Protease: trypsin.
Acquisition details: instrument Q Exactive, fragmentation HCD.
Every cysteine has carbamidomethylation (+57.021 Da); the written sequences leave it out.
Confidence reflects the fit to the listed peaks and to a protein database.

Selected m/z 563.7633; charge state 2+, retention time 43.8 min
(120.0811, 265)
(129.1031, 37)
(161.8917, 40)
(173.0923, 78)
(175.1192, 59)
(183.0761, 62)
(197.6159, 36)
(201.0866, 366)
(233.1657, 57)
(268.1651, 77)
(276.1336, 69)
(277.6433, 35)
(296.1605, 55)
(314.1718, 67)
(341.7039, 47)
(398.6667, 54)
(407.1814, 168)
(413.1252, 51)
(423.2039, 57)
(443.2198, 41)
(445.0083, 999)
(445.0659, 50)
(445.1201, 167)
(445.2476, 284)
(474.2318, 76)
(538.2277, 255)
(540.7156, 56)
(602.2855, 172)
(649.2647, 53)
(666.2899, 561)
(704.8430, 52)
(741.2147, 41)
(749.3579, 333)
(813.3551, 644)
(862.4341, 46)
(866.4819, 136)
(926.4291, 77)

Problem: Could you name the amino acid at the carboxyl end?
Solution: The residue is arginine (R).

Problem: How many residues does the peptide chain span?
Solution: It contains 9 residues.

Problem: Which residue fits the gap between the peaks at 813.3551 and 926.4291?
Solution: It works out to 113.0740, which fits leucine or isoleucine (L/I) (residue mass 113.0841).

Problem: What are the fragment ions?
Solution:
- y1, 175.1192
- y3, 423.2039
- y4, 538.2277
- y5, 666.2899
- y6, 813.3551
- y6++, 407.1814
- y7, 926.4291
- b2, 201.0866
- b3, 314.1718
- y4-CH4SO, 474.2318
- y5-CH4SO, 602.2855
- y5-NH3, 649.2647
- y6-CH4SO, 749.3579
- y6-NH3++, 398.6667
- b2-H2O, 183.0761
- b3-H2O, 296.1605
- a2, 173.0923
- FQ internal, 276.1336
- imm(F), 120.0811

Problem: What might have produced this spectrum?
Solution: EAIFQDTM[+15.9949]R
Conf.: secure

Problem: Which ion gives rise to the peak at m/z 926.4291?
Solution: m/z 926.4291 = y7; the last 7 residues (IFQDTMR), charge 1+.

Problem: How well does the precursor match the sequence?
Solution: Calculation gives m/z 563.7635, hence an error of -0.4 ppm.

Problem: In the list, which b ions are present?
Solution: b2 and b3.